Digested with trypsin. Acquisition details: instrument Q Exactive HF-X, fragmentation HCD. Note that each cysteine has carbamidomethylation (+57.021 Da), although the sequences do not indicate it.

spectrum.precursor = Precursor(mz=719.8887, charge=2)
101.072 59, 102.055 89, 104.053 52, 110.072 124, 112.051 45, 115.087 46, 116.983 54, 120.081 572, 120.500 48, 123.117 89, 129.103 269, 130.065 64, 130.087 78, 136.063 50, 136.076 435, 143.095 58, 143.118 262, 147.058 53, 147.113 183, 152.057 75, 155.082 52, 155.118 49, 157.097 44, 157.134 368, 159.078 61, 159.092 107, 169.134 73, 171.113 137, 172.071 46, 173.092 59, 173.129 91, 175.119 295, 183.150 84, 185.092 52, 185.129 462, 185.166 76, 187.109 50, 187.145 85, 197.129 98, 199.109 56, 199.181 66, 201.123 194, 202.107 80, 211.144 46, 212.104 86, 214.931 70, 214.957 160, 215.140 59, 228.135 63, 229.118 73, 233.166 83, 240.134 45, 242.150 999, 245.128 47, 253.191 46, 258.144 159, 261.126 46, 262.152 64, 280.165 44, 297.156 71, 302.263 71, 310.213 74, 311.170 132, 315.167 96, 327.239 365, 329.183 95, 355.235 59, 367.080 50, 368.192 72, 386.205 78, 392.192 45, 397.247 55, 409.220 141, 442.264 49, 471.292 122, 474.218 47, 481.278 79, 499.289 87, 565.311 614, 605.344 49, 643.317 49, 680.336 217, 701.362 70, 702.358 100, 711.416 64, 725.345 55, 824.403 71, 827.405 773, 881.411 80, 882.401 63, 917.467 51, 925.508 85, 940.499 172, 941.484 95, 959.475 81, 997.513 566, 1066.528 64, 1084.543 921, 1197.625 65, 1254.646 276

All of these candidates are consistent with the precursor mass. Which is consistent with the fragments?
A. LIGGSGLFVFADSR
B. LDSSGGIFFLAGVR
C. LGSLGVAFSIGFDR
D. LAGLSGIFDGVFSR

Answer D: LAGLSGIFDGVFSR. Totals of matched b and y ions: 2 for A, 2 for B, 3 for C and 16 for D.

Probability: 99%
Fragment assignments:
- y1, 175.119
- y2, 262.152
- y3, 409.220
- y5, 565.311
- y6, 680.336
- y7, 827.405
- y8, 940.499
- y9, 997.513
- y10, 1084.543
- y11, 1197.625
- y12, 1254.646
- b2, 185.129
- b3, 242.150
- b4, 355.235
- b5, 442.264
- b6, 499.289
- y2-NH3, 245.128
- y3-NH3, 392.192
- y10-H2O, 1066.528
- b6-H2O, 481.278
- a2, 157.134
- a4, 327.239
- a6, 471.292
- int. GV-CO, 129.103
- int. GL-CO, 143.118
- int. GV, 157.097
- int. GL, 171.113
- int. LS-CO, 173.129
- int. LS, 201.123
- int. GLS-H2O, 240.134
- int. GLS, 258.144
- int. GLSG, 315.167
- int. AGLS, 329.183
- immonium F, 120.081